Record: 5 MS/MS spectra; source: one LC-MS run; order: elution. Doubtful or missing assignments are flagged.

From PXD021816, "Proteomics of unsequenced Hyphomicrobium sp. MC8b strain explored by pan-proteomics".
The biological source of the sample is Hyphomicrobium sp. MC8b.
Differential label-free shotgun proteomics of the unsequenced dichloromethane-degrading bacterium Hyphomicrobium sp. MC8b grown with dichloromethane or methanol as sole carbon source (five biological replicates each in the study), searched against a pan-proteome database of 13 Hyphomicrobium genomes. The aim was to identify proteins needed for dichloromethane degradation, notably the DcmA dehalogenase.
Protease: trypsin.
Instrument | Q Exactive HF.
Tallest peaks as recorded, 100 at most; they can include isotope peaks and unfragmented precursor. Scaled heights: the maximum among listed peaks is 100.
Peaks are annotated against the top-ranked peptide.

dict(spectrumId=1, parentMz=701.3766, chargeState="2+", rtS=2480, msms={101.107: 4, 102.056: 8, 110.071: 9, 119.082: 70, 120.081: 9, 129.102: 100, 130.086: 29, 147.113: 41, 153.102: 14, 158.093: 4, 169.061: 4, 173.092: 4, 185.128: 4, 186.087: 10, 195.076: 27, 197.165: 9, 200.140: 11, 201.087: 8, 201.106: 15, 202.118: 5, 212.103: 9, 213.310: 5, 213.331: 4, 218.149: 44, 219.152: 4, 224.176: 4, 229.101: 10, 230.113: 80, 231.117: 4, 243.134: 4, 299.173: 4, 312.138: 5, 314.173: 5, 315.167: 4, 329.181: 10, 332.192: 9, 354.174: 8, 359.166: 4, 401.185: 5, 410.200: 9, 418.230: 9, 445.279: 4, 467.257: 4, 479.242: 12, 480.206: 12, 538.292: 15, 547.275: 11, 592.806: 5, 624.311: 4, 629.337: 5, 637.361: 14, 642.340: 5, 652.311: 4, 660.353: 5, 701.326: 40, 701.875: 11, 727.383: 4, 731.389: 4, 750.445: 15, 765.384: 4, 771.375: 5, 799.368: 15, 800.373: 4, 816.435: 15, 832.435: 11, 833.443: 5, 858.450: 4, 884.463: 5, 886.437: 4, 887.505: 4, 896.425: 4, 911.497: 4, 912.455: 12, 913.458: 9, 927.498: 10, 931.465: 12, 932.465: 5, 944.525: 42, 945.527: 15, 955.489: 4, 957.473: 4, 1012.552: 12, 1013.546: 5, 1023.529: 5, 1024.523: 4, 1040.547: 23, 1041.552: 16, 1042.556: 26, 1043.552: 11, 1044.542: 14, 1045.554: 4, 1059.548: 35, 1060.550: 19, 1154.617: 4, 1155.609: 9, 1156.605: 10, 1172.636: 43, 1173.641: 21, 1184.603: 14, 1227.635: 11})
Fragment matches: none made
Candidates: unidentified

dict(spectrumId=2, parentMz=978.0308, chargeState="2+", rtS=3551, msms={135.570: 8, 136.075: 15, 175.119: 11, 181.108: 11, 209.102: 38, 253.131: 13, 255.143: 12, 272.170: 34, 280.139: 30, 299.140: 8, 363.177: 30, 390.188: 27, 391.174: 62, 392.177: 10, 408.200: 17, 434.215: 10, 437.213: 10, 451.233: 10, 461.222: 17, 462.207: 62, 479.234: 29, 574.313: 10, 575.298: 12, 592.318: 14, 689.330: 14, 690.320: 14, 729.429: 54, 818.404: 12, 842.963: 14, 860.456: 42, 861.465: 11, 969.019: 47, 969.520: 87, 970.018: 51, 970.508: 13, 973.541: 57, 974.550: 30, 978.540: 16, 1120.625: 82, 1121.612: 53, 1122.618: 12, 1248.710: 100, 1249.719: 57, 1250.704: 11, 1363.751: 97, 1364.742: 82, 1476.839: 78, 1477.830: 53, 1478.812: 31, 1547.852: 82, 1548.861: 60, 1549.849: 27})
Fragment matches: none made
Candidates: no reliable match

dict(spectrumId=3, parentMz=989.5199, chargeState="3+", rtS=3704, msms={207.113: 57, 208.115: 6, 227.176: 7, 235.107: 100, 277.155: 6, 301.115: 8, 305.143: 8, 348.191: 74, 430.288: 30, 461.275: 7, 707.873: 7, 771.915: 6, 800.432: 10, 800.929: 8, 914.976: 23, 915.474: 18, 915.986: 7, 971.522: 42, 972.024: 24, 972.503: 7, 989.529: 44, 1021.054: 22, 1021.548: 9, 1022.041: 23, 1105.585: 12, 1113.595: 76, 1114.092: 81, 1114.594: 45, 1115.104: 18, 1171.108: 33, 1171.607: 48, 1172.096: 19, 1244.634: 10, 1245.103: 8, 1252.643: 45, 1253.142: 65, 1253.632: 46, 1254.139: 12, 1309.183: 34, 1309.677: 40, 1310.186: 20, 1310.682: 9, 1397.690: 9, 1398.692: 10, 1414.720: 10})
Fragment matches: 207.11 a2, 208.12 a2+i, 227.18 int(II), 235.11 b2, 277.16 int(YI), 301.12 int(DGQ), 348.19 b3, 430.29 y3, 461.28 b4, 707.87 y12(2+), 771.92 y13(2+), 800.43 y14(2+), 800.93 y14(2+)+i, 914.98 y16(2+), 915.47 y16(2+)+i, 971.52 y17(2+), 972.02 y17(2+)+i, 1021.05 y18(2+), 1021.55 y18(2+)+i, 1022.04 y18(2+)+2i, 1113.60 y20(2+), 1114.09 y20(2+)+i, 1114.59 y20(2+)+2i, 1115.10 y20(2+)+3i, 1171.11 y21(2+), 1171.61 y21(2+)+i, 1252.64 y22(2+), 1253.14 y22(2+)+i, 1309.18 y23(2+), 1309.68 y23(2+)+i, 1310.19 y23(2+)+2i, 1310.68 y23(2+)+3i, 1397.69 y12-NH3, 1398.69 y12-NH3+i, 1414.72 y12
Candidates:
1. AYIIYDGQVLTQGKPSEIISNEDVRR as its M+2 isotope - high
Residues the ladder does not order: A1-Y2, G7-Q8, T11-Q12, P15-D23, V24-R26

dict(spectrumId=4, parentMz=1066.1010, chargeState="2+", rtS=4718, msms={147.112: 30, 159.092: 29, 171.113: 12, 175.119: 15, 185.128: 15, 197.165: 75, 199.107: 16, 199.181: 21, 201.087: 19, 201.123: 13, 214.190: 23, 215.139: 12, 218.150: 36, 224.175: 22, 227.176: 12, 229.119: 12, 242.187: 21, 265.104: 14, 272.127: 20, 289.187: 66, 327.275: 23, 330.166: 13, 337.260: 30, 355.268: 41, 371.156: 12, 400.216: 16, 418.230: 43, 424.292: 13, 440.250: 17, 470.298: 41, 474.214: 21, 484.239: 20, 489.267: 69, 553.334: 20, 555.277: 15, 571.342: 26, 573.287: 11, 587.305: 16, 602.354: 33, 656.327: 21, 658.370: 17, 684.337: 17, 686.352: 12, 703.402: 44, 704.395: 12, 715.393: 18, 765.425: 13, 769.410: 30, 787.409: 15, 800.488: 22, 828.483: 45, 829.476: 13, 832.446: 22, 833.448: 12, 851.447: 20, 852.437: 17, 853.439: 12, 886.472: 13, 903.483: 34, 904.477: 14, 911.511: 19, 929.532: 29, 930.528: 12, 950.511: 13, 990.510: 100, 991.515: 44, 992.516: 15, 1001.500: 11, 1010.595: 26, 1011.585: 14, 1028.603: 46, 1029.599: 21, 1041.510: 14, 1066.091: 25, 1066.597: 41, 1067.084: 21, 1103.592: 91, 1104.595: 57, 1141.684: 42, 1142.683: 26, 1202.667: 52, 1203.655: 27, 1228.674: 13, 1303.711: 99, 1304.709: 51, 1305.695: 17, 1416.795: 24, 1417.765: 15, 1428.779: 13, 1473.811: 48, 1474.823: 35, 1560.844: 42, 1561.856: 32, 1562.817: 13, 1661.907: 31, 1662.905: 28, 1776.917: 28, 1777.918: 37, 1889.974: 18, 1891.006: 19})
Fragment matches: none made
Candidates: no confident match

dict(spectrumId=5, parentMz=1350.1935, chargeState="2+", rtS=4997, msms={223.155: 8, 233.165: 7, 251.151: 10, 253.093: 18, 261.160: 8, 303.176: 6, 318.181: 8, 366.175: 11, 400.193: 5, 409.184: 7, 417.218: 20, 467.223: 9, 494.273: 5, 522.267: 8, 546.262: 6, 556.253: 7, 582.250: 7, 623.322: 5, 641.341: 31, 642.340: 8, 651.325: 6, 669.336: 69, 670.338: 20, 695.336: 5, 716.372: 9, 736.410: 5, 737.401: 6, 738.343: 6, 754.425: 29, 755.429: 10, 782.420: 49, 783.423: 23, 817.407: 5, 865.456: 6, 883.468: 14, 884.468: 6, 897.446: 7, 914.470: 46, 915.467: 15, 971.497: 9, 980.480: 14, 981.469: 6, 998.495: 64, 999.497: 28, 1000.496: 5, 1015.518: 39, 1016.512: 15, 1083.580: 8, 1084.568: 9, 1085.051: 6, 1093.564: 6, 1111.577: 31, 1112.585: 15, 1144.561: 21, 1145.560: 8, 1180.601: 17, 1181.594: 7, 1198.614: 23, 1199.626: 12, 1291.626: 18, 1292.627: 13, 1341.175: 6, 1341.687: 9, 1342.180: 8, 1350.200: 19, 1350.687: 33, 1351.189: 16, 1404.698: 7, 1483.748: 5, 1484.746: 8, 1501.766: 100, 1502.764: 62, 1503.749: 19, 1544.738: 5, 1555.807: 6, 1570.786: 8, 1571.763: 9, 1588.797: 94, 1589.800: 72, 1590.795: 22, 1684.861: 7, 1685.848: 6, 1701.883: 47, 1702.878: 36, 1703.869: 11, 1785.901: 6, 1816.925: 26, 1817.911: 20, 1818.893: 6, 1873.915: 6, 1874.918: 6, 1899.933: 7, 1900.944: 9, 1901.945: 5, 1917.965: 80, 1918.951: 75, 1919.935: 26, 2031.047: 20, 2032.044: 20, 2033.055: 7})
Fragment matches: none made
Candidates: unknown